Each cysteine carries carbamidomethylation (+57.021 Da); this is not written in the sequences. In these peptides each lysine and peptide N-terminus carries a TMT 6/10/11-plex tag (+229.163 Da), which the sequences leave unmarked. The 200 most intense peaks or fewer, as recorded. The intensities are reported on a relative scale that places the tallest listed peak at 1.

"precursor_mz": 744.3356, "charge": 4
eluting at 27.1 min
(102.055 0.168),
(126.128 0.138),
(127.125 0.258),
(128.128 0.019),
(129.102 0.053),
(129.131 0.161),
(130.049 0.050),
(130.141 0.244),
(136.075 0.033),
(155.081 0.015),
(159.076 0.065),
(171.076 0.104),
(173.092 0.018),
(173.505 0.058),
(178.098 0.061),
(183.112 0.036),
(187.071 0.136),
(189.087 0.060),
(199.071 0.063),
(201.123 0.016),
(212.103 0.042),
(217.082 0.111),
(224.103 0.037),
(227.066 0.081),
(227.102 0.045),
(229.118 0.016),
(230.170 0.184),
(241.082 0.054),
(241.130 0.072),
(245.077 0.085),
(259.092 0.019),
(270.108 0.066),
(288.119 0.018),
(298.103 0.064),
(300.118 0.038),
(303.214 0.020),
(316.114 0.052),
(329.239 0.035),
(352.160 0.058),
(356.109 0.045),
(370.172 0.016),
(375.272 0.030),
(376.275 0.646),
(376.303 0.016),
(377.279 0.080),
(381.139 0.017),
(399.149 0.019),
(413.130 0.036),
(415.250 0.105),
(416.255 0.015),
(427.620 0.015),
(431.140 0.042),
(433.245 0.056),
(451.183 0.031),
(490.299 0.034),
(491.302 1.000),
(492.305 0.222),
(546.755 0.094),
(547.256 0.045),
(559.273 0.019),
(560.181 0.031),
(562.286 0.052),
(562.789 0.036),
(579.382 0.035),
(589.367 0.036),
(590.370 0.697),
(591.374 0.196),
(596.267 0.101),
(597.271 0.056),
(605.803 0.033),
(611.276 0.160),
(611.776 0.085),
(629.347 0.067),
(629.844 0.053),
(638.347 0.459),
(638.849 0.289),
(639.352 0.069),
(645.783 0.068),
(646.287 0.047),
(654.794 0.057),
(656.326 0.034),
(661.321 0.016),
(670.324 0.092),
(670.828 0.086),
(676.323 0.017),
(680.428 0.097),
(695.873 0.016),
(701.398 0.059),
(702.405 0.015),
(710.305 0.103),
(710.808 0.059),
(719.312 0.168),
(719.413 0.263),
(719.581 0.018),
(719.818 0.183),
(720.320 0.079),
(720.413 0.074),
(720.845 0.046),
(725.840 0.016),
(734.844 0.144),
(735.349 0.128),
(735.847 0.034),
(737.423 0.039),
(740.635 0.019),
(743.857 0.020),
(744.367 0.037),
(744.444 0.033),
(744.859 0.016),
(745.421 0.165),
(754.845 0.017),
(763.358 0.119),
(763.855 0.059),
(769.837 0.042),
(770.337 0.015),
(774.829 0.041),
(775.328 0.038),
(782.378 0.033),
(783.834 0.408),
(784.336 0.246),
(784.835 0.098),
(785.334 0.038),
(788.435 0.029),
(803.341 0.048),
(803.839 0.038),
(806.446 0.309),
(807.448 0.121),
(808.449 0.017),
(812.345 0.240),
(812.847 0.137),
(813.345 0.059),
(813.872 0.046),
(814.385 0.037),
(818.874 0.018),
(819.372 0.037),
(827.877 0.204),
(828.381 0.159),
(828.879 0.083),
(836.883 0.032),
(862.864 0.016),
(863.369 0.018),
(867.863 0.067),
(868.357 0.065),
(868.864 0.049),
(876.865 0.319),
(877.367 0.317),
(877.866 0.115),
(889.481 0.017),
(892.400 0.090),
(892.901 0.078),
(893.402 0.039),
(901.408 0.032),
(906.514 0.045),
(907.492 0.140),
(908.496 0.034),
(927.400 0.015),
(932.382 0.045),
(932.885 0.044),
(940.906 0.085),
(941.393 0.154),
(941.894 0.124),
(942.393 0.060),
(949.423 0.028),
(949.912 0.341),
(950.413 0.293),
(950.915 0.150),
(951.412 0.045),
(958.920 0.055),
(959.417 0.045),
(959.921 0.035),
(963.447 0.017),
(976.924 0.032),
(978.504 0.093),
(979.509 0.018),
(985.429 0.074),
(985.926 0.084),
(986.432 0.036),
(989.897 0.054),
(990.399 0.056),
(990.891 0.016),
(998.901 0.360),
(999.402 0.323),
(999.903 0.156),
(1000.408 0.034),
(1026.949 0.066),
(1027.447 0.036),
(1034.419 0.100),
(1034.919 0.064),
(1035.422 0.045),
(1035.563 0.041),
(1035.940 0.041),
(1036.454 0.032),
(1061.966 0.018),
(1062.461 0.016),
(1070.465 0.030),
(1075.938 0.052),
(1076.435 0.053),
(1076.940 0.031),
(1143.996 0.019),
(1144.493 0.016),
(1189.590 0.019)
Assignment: GQPRS[+79.9663]QEESEEGEEDATSEVDK (confidence 0.99)
Modifications: phosphorylation on S5 | Formula: C111[13C]8H191N30[15N]2O54P | Mass error: +0.1 ppm | Explained intensity: 79% | Protein match: Secretogranin-1 (CHGB, P05060) | Species: Homo sapiens | Observed mass: 2973.313 Da | Residues the ladder does not order: G1-Q2, P3-S5, Q6-E7
Annotation:
| m/z | ion |
|---|---|
| 102.06 | imm(E) |
| 126.13 | reporter ion |
| 127.13 | reporter ion |
| 128.13 | reporter ion |
| 129.13 | reporter ion |
| 130.14 | reporter ion |
| 155.08 | int(AT-18) |
| 159.08 | int(EG-28) |
| 171.08 | int(TS-18) |
| 173.09 | int(AT) |
| 187.07 | int(EG) |
| 189.09 | int(TS) |
| 199.07 | int(ES-18) |
| 201.12 | int(EV-28) |
| 217.08 | int(ES) |
| 227.07 | int(ED-18) |
| 229.12 | int(EV) |
| 230.17 | intact tag |
| 241.08 | int(EE-18) |
| 245.08 | int(ED) |
| 259.09 | int(EE) |
| 270.11 | int(DAT-18) |
| 288.12 | int(DAT) |
| 298.10 | int(EEG-18) |
| 316.11 | int(EEG) |
| 376.28 | y1 |
| 377.28 | y1 13C |
| 415.25 | b2 |
| 416.26 | b2 13C |
| 431.14 | int(GEED) |
| 433.25 | b6-98^2 |
| 491.30 | y2 |
| 492.31 | y2 13C |
| 546.76 | b7^2 |
| 547.26 | b7^2 13C |
| 562.29 | b8-98^2 |
| 562.79 | b8-98^2 13C |
| 590.37 | y3 |
| 591.37 | y3 13C |
| 605.80 | b9-98^2 |
| 611.28 | b8^2 |
| 611.78 | b8^2 13C |
| 645.78 | b9-18^2 |
| 646.29 | b9-18^2 13C |
| 654.79 | b9^2 |
| 670.32 | b10-98^2 |
| 670.83 | b10-98^2 13C |
| 676.32 | y10^2 |
| 701.40 | y4-18 |
| 702.41 | y4-18 13C |
| 710.31 | b10-18^2 |
| 710.81 | b10-18^2 13C |
| 719.31 | b10^2 |
| 719.41 | y4 |
| 719.82 | b10^2 13C |
| 720.32 | b10^2 13C2 |
| 734.84 | b11-98^2 |
| 735.35 | b11-98^2 13C |
| 735.85 | b11-98^2 13C2 |
| 737.42 | b5-98 |
| 763.36 | b12-98^2 |
| 763.86 | b12-98^2 13C |
| 774.83 | b11-18^2 |
| 775.33 | b11-18^2 13C |
| 783.83 | b11^2 |
| 784.34 | b11^2 13C |
| 784.84 | b11^2 13C2 |
| 785.33 | b11^2 13C3 |
| 788.44 | y5-18 |
| 803.34 | b12-18^2 |
| 803.84 | b12-18^2 13C |
| 806.45 | y5 |
| 807.45 | y5 13C |
| 808.45 | y5 13C2 |
| 812.35 | b12^2 |
| 812.85 | b12^2 13C |
| 813.35 | b12^2 13C2 |
| 827.88 | b13-98^2 |
| 828.38 | b13-98^2 13C |
| 828.88 | b13-98^2 13C2 |
| 867.86 | b13-18^2 |
| 868.36 | b13-18^2 13C |
| 868.86 | b13-18^2 13C2 |
| 876.87 | b13^2 |
| 877.37 | b13^2 13C |
| 877.87 | b13^2 13C2 |
| 889.48 | y6-18 |
| 892.40 | b14-98^2 |
| 892.90 | b14-98^2 13C |
| 893.40 | b14-98^2 13C2 |
| 907.49 | y6 |
| 908.50 | y6 13C |
| 932.38 | b14-18^2 |
| 932.89 | b14-18^2 13C |
| 941.39 | b14^2 |
| 941.89 | b14^2 13C |
| 942.39 | b14^2 13C2 |
| 949.91 | b15-98^2 |
| 950.41 | b15-98^2 13C |
| 950.92 | b15-98^2 13C2 |
| 951.41 | b15-98^2 13C3 |
| 985.43 | b16-98^2 |
| 985.93 | b16-98^2 13C |
| 986.43 | b16-98^2 13C2 |
| 989.90 | b15-18^2 |
| 990.40 | b15-18^2 13C |
| 990.89 | b15-18^2 13C2 |
| 998.90 | b15^2 |
| 999.40 | b15^2 13C |
| 999.90 | b15^2 13C2 |
| 1000.41 | b15^2 13C3 |
| 1034.42 | b16^2 |
| 1034.92 | b16^2 13C |
| 1035.42 | b16^2 13C2 |
| 1070.47 | y17^2 |
| 1075.94 | b17-18^2 |
| 1076.44 | b17-18^2 13C |
| 1076.94 | b17-18^2 13C2 |
| 1144.00 | b19-98^2 |
| 1144.49 | b19-98^2 13C |

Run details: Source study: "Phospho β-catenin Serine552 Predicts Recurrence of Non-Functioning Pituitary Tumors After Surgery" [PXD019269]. organism=Homo sapiens. Conditions of this sample: material: pituitary tumour tissue; clinical group: non-functioning pituitary tumour; extract: TiO2 phosphopeptide enrichment; tmt channels: non-invasive/non-recurrent (126), invasive (127, 129), recurrent (130); fraction: bRPLC fraction 11. Proteins were proteolysed with trypsin. The fragmentation method was HCD, and the measurements were made on LTQ Orbitrap.